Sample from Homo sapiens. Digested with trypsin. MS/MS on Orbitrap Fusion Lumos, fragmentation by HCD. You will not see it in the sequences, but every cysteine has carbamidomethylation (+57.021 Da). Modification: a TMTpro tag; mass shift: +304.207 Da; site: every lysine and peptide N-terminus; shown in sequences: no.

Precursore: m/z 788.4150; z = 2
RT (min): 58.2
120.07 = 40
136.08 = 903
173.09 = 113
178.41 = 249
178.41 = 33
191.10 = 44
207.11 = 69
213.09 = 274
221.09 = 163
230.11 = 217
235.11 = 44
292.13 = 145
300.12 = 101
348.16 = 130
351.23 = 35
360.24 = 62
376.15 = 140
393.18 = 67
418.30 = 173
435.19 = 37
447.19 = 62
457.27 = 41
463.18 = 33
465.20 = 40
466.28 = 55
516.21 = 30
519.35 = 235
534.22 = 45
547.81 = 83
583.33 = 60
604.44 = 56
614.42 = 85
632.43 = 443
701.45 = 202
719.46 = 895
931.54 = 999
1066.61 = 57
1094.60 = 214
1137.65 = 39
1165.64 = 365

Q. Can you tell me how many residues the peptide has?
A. Number of residues: 12.

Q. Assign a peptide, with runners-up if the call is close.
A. LTISPDYAYGAT
Chance of being right: 0.99
Could also be: -

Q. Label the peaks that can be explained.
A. y1+ 120.07 | imm(Y) 136.08 | y2-H2O+ 173.09 | y2+ 191.10 | internal-YA-CO 207.11 | internal-PD 213.09 | internal-YG 221.09 | y3-H2O+ 230.11 | internal-YA 235.11 | internal-AYG 292.13 | internal-SPD 300.12 | internal-PDY 376.15 | y4-H2O+ 393.18 | b1+ 418.30 | internal-PDYA 447.19 | internal-SPDY 463.18 | b2+ 519.35 | a3+ 604.44 | b3-H2O+ 614.42 | b3+ 632.43 | b4-H2O+ 701.45 | b4+ 719.46 | b6+ 931.54 | a7+ 1066.61 | b7+ 1094.60 | a8+ 1137.65 | b8+ 1165.64

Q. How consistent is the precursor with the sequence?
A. m/z calculated: 788.4149. Resulting error: +0.1 ppm.

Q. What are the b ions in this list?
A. b1, b2, b3, b4, b6, b7 and b8.